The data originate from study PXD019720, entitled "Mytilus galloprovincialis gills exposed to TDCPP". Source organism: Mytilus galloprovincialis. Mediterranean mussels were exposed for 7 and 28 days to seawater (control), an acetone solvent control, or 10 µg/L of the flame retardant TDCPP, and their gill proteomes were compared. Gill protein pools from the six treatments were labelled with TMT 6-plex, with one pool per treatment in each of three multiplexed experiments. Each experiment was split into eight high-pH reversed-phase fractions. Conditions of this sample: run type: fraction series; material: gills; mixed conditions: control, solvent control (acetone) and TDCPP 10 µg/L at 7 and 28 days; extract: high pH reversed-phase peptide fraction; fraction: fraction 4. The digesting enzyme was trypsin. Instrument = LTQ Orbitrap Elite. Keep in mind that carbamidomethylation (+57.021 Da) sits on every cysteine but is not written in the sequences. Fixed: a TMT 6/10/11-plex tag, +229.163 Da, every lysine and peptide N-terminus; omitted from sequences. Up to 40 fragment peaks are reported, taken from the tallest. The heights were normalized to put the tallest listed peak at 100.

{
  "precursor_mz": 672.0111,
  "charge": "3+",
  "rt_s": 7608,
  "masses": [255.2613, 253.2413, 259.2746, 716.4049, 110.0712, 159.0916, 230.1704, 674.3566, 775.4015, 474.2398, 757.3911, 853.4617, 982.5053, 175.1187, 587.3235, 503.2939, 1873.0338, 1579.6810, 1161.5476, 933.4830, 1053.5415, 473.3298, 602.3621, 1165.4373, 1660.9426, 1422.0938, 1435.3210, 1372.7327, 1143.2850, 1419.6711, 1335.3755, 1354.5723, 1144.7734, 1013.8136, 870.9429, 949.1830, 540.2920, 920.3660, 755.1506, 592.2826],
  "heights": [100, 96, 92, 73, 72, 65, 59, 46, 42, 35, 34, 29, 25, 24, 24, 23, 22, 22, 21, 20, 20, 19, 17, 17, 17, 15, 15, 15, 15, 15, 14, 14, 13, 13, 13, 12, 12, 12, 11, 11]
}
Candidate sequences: {"DELSTWAEHNVINTR": "99%"}
Theoretical neutral mass: 2013.0119 Da
Cleavages seen: 11 of 14
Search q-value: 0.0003
Source protein: Uncharacterized protein (MGAL_10B000692, A0A8B6E764)
Location: 329-343
Taxon: Mytilus galloprovincialis
Order taken from the database: D1-E2, I12-T14
Peak assignments: 110.0712 -> H immonium, 159.0916 -> W immonium, 175.1187 -> y1+, 230.1704 -> cleaved tag, 474.2398 -> b2+, 503.2939 -> y4+, 587.3235 -> b3+, 602.3621 -> y5+, 674.3566 -> b4+, 716.4049 -> y6+, 757.3911 -> b5-H2O+, 775.4015 -> b5+, 853.4617 -> y7+, 982.5053 -> y8+, 1053.5415 -> y9+